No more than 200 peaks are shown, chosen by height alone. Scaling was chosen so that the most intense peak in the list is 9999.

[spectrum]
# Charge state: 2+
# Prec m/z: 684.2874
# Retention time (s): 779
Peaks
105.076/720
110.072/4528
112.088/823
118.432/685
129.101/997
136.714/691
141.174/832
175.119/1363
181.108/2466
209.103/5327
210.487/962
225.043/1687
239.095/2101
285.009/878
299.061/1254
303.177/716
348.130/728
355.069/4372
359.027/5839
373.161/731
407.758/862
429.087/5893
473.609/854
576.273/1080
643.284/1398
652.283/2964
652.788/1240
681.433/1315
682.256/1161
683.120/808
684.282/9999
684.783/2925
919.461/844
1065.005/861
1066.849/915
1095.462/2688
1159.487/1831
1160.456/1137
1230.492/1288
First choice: HAASDM[+15.9949]YGSEAGR (good)
PTMs: oxidation on M6 | Elemental formula: C54H82N18O22S | Explained intensity: 46% | Bonds covered: 4 of 12 | Order taken from the database: H1-A2, A3-Y7, G8-E10, A11-G12
Peak labels: immonium H (110.072), immonium R-NH3 (112.088), y1 (175.119), a2 (181.108), b2 (209.103), y3 (303.177), y6 (576.273), p-CH4SO^2 (652.283), p-CH4SO^2 iso1 (652.788), p^2 (684.282), p^2 iso1 (684.783), y11-CH4SO (1095.462)

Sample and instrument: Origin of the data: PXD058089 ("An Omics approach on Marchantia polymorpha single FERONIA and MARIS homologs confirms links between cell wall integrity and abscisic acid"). The sample is from Marchantia polymorpha. Recorded for this sample: run type: fraction series; material: thallus with rhizoids; pooled conditions: Tak-1, Tak-2, Mpfer-1, Mpmri-1; extract: strong cation exchange fractionation; fraction: SCX fraction 8. The protein sample was treated with trypsin for digestion. Instrument: Q Exactive Plus; fragmentation: HCD.